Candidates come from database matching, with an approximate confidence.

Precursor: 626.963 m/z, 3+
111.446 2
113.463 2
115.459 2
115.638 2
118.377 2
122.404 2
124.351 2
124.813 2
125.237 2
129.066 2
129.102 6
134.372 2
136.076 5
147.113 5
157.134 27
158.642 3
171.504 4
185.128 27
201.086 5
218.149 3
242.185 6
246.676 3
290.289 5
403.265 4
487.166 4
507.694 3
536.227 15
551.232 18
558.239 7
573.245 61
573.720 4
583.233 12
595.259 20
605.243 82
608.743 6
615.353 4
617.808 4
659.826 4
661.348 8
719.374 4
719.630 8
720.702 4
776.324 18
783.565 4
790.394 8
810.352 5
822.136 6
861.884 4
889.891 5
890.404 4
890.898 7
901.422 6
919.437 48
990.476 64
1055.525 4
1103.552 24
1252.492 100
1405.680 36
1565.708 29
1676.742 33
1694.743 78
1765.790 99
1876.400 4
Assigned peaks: 147.113: y1, 218.149: y2, 403.265: y3, 661.348: y5, 790.394: y6, 919.437: y7, 990.476: y8, 1103.552: y9, 659.826: y11^2+, 1405.680: y12, 1565.708: y13, 1694.743: y14, 1765.790: y15, 185.128: b2, 776.324: b7, 129.102: y1-18, 901.422: y7-18, 1676.742: y14-18, 157.134: a2, 201.086: AE internal
Match: IAEC(+57.02)SSQLAEEEEK(+57.02)AK, 85%
Mods: carbamidomethylation on C4 and carbamidomethylation on K14 | Elemental formula: C76H127N21O32S | Calculated mass: 1877.8677 Da | Explained intensity: 54% | Cleavages seen: 13 of 15 | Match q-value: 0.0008 | Organism: Homo sapiens | Precursor neutral mass: 1877.867 Da

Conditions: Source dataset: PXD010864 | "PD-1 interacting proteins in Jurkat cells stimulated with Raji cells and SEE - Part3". The biological material was derived from Homo sapiens. For digestion, trypsin was used. Mass spectrometer used: Orbitrap Fusion Lumos. The software merged each recognised isotope cluster into one peak at charge 1.